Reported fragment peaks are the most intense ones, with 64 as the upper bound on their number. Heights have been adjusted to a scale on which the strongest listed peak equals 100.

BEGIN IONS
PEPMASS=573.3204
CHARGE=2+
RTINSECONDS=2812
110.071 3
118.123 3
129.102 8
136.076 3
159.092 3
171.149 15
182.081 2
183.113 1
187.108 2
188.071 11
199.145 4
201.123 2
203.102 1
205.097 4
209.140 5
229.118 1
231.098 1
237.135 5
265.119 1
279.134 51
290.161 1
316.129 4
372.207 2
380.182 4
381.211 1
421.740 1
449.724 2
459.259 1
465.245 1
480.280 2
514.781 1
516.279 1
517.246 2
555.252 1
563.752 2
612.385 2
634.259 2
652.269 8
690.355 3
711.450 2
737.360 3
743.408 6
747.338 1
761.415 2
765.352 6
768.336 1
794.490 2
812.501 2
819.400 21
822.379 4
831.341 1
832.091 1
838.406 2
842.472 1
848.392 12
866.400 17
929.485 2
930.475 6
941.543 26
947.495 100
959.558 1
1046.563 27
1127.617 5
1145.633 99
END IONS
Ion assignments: 205.097 is y1; 690.355 is y5; 819.400 is y6; 947.495 is y7; 1046.563 is y8; 199.145 is b2; 612.385 is b5; 711.450 is b6; 812.501 is b7; 941.543 is b8; 316.129 is y2-H2O; 929.485 is y7-H2O; 930.475 is y7-NH3; 465.245 is y7-H2O++; 514.781 is y8-H2O++; 794.490 is b7-H2O; 171.149 is a2; 1145.633 is precursor; 183.113 is internal VT-H2O; 201.123 is internal VT; 203.102 is internal TE-CO; 231.098 is internal TE; 159.092 is imm(W)
Ranking: {"VVKERVTEW": "near certain"}
Error: +1.9 ppm | Matched intensity: 64% | From protein: Serine/threonine-protein kinase pim-3 (PIM3, Q86V86) | Measured neutral mass: 1144.626 Da
Looks chimeric with: HVADNDITPY/2 at m/z 572.77, with 182.081 is y1; 237.135 is b2; 279.134 is y2; 380.182 is y3; 652.269 is b6; 765.352 is b7; 866.400 is b8

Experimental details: The biological source of the sample is Homo sapiens. Recorded for this sample: material: primary tumor tissue (large intestine); clinical group: colorectal adenocarcinoma; extract: HLA class I peptides (W6/32 immunoprecipitation). The analysis was done without digesting the sample with a protease. Analysis was carried out on Orbitrap Ascend.